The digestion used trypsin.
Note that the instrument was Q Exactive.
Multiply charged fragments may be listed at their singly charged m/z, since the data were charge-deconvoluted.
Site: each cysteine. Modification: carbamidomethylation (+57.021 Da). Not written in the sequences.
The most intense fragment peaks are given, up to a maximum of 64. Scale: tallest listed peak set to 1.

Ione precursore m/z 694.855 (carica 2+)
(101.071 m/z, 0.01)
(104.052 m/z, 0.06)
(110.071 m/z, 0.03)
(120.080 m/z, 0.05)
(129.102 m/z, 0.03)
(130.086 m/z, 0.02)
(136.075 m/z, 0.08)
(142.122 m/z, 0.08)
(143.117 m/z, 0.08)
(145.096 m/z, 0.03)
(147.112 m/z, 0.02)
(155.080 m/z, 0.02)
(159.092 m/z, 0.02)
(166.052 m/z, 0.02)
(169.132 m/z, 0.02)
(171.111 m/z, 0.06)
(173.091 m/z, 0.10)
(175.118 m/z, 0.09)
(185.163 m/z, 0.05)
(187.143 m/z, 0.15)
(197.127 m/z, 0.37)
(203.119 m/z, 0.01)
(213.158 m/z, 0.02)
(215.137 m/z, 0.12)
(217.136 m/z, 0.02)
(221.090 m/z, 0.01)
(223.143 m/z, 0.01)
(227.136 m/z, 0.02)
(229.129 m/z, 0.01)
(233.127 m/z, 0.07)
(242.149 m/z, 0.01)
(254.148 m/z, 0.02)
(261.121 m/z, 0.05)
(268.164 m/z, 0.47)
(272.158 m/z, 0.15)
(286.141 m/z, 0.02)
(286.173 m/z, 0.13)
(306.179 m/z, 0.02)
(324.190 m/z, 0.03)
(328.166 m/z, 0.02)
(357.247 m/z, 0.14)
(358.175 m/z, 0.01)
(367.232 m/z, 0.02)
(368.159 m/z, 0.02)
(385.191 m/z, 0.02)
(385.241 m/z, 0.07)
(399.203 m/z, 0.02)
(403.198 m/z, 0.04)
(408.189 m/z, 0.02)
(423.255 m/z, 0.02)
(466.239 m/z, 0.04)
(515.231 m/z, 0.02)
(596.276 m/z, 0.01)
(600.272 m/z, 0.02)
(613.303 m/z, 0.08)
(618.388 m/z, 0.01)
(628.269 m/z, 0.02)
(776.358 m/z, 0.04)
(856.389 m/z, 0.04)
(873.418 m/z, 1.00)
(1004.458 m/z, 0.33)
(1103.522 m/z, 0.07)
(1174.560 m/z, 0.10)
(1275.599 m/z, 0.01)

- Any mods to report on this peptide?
  None to report.

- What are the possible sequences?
  ITAVMPYFGYAR, near certain, 99%

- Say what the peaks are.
  104.052 → immonium M
120.080 → immonium F
136.075 → immonium Y
143.117 → AV-28 internal
145.096 → TA-28 internal
155.080 → TA-18 internal
171.111 → AV internal
173.091 → TA internal
175.118 → y1
187.143 → a2
197.127 → b2-18
215.137 → b2
221.090 → GY internal
229.129 → y2-17
233.127 → PY-28 internal
254.148 → TAV-18 internal
261.121 → PY internal
268.164 → b3-18
272.158 → TAV internal
286.173 → b3
328.166 → VMP internal
357.247 → a4
367.232 → b4-18
368.159 → YFG internal
385.241 → b4
399.203 → AVMP internal
403.198 → TAVM internal
408.189 → PYF internal
466.239 → y4
596.276 → y5-17
613.303 → y5
628.269 → PYFGY internal
776.358 → y6
856.389 → y7-17
873.418 → y7
1004.458 → y8
1103.522 → y9
1174.560 → y10
1275.599 → y11

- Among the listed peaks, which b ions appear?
  b2, b3 and b4.

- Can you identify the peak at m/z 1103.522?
  It is y9 at m/z 1103.522: the last 9 residues (VMPYFGYAR), charge 1+.